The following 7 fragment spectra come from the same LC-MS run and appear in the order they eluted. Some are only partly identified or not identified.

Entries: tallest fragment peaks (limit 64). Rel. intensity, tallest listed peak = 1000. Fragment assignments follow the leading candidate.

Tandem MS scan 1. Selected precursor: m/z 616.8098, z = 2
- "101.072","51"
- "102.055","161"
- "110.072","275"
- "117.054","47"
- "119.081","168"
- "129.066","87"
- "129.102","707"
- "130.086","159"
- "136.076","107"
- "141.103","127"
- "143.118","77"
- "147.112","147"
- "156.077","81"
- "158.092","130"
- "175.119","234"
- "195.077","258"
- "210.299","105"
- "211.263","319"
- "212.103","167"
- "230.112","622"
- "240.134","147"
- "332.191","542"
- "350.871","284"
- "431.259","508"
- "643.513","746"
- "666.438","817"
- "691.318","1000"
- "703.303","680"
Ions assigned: 101.072 -> imm. Q, 102.055 -> imm. E, 129.102 -> y1-H2O, 130.086 -> y1-NH3, 147.112 -> y1, 212.103 -> b2-H2O, 230.112 -> b2, 332.191 -> y3, 431.259 -> y4
Candidate peptides:
#1 TQEGGTEVVNAK (very likely, 90%)
Modified residues: none | Monoisotopic mass: 1231.6044 Da | Error: +0.5 ppm | Bonds covered: 4 of 11 | Neutral mass: 1231.605 Da

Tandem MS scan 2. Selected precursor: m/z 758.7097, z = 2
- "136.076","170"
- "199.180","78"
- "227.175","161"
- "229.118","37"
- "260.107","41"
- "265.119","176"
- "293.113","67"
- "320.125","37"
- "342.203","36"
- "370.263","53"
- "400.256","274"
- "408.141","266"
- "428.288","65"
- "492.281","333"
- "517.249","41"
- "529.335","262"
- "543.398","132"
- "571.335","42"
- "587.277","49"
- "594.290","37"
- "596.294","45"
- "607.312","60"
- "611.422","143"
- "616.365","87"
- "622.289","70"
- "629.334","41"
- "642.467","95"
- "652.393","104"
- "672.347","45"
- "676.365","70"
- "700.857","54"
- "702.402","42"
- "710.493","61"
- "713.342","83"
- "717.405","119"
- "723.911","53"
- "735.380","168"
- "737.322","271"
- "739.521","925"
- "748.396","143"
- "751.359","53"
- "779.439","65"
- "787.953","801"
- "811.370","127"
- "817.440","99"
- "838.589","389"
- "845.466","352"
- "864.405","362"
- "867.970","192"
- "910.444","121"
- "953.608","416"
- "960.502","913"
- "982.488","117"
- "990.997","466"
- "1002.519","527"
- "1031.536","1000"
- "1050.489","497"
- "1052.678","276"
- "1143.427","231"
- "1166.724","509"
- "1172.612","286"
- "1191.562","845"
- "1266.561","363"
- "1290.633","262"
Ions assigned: nothing assigned
Candidate peptides: none found
Neutral mass: 1515.405 Da
Several fragments fit a peptide of similar m/z: YSSEWEQDPTFK, charge 2, m/z 758.83; its peaks: 492.281 -> y4, 607.312 -> y5, 864.405 -> y7, 1050.489 -> y8, 1266.561 -> y10

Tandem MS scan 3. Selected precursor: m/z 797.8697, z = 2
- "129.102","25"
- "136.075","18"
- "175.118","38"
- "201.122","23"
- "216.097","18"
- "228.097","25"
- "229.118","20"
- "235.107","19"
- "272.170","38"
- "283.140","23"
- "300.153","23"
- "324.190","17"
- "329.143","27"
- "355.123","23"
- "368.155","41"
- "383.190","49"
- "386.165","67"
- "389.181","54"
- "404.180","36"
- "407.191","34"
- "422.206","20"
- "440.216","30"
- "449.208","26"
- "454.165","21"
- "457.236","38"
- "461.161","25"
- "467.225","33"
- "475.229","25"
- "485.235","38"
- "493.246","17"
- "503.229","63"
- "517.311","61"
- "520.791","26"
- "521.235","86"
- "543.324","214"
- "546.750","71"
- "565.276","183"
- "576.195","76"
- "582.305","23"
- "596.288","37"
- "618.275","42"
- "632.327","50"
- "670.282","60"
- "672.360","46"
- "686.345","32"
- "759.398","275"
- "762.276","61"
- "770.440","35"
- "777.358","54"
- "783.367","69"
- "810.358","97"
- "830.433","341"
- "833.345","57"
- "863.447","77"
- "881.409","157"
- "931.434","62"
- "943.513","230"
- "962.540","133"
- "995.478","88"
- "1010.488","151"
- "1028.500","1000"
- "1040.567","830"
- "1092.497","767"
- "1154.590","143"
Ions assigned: nothing assigned
Candidate peptides: no confident match
Neutral mass: 1593.725 Da

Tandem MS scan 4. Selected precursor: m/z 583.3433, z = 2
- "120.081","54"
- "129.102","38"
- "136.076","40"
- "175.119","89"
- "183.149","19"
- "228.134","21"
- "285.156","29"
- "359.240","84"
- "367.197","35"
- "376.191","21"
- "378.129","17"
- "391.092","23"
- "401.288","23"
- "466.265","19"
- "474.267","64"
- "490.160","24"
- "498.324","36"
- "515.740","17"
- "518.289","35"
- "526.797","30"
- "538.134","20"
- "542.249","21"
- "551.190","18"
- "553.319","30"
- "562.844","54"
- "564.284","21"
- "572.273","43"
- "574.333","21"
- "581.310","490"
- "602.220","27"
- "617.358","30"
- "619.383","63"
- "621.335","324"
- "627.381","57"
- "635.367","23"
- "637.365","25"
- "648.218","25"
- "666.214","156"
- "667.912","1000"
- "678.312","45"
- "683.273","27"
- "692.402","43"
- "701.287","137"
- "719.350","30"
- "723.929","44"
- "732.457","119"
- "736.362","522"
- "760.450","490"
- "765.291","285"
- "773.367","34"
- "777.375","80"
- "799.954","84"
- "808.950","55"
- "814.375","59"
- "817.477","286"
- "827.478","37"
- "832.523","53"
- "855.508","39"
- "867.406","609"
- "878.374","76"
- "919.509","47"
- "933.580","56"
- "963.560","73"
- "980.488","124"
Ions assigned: nothing assigned
Candidate peptides: no reliable match
Neutral mass: 1164.672 Da

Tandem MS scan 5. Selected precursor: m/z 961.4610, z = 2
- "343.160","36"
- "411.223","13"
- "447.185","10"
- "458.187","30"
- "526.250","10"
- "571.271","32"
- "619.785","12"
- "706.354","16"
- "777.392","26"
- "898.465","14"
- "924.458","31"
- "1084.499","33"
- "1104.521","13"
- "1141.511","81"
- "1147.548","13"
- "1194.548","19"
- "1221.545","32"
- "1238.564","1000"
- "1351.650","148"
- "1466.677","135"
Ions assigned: nothing assigned
Candidate peptides: no confident match
Neutral mass: 1920.907 Da

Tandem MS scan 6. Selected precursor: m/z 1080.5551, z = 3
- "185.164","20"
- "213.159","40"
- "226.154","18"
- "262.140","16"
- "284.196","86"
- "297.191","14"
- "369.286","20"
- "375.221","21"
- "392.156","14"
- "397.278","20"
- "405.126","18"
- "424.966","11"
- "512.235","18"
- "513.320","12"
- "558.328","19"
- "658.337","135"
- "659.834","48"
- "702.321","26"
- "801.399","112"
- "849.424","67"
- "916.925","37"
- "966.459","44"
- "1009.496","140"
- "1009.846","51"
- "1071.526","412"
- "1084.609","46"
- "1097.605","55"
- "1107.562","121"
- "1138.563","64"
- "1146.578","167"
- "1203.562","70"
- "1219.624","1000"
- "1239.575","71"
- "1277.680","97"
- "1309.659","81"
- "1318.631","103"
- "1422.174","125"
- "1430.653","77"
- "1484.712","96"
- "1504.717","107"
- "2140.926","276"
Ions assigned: nothing assigned
Candidate peptides: no peptide assigned
Neutral mass: 3238.643 Da
Several fragments fit a peptide of similar m/z: VIAISSDDPKAPLVNDVADVEREFPGELDK, charge 3, m/z 1080.22; its peaks: 213.159 -> b2, 262.140 -> y2, 284.196 -> b3, 375.221 -> y3, 397.278 -> b4, 658.337 -> y6, 801.399 -> b8

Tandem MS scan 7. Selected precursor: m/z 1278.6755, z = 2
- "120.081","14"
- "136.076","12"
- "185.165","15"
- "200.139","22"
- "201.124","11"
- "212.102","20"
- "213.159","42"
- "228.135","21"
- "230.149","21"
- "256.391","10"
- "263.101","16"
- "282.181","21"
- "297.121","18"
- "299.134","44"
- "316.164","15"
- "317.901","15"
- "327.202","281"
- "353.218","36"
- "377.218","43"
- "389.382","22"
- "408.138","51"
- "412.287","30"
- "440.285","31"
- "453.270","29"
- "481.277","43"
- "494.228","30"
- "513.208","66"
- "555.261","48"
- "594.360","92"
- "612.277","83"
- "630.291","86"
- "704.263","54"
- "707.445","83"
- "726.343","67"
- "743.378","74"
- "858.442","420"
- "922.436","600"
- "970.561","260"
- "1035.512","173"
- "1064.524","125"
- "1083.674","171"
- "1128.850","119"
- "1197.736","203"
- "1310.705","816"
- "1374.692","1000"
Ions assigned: 185.165 -> a2, 200.139 -> y2-H2O, 201.124 -> y2-NH3, 212.102 -> internal PN, 213.159 -> b2, 228.135 -> internal IN, 299.134 -> internal PNS, 327.202 -> b3, 440.285 -> b4, 453.270 -> internal LPEL, 494.228 -> y4, 630.291 -> internal PNSMTV, 922.436 -> y8, 1035.512 -> y9, 1310.705 -> y12-CH4SO, 1374.692 -> y12
Candidate peptides:
#1 VINIPNSMTVLPELLPMSIEM(+15.99)AK (very likely, 85%)
#2 VINIPNSMTVLPELLPM(+15.99)SIEMAK (long shot, 5%)
The peaks do not settle the modification site.
Modified residues: oxidation on M21 | Monoisotopic mass: 2555.3413 Da | Error: -1.9 ppm | Bonds covered: 7 of 22 | Neutral mass: 2555.336 Da

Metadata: Species of origin: Polytomella sp. SAG 198.80. Recorded for this sample: strain: SAG 198.80; material: cells; medium: HBP medium with butyrate (1 gC/L); time: exponential growth phase. The enzyme used for digestion was trypsin. Spectra from Q Exactive HF.